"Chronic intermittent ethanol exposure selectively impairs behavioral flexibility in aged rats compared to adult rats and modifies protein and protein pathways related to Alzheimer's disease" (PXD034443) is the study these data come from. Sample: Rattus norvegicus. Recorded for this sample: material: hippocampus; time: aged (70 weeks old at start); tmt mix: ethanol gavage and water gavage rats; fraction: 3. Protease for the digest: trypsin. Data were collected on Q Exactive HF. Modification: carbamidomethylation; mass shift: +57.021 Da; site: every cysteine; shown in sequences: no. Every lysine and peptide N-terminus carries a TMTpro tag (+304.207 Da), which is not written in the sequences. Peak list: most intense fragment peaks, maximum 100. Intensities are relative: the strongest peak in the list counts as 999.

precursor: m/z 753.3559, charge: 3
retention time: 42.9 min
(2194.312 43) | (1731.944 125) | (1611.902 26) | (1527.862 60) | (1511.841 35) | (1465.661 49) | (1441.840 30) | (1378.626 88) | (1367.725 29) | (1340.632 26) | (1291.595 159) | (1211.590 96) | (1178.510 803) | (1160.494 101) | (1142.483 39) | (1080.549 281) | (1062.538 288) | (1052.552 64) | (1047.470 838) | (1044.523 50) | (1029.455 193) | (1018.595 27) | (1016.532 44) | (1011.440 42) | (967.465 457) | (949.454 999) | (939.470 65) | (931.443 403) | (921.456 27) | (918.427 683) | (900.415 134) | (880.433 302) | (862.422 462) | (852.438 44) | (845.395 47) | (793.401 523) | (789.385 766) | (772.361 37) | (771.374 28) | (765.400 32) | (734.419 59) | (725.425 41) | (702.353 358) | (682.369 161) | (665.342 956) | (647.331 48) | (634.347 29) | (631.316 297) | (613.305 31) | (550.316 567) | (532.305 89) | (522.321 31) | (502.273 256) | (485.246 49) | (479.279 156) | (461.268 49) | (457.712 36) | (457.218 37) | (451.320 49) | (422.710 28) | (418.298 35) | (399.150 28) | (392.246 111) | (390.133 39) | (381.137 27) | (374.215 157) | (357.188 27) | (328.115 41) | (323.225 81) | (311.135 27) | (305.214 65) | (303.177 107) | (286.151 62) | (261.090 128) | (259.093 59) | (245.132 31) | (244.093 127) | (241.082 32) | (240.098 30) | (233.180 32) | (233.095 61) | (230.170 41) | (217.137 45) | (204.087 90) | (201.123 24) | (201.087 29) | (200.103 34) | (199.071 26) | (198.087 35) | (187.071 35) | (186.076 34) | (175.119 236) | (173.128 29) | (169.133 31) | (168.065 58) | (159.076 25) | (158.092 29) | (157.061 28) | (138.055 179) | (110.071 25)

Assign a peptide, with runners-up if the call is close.
SSADQSSLMEESAEQAQR, near certain, 99%

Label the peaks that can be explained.
ion	m/z
y1-NH3	158.092
internal-SA	159.076
internal-SL-CO	173.128
y1	175.119
internal-AD	187.071
internal-QA	200.103
internal-AE	201.087
internal-SL	201.123
internal-LM-CO	217.137
internal-ME-CO	233.095
internal-EE-H2O	241.082
internal-DQ	244.093
internal-LM	245.132
internal-EE	259.093
internal-ME	261.090
y2-NH3	286.151
y2	303.177
tag ion	305.214
y3-NH3	357.188
y3	374.215
internal-MEE	390.133
b1	392.246
b2-H2O	461.268
b2	479.279
y4-NH3	485.246
y4	502.273
a3	522.321
b3-H2O	532.305
b3	550.316
y5-H2O	613.305
y5	631.316
b4-H2O	647.331
b4	665.342
y6	702.353
y7-H2O	771.374
y7-NH3	772.361
y7	789.385
b5	793.401
a6	852.438
b6-H2O	862.422
b6	880.433
y8-H2O	900.415
y8	918.427
a7	939.470
b7-H2O	949.454
b7	967.465
y9-H2O	1029.455
y9	1047.470
a8	1052.552
b8-H2O	1062.538
b8	1080.549
y10-H2O	1160.494
y10	1178.510
b9	1211.590
y11	1291.595
b10	1340.632
y12	1378.626
y13	1465.661

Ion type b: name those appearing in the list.
b1, b2, b3, b4, b5, b6, b7, b8, b9 and b10.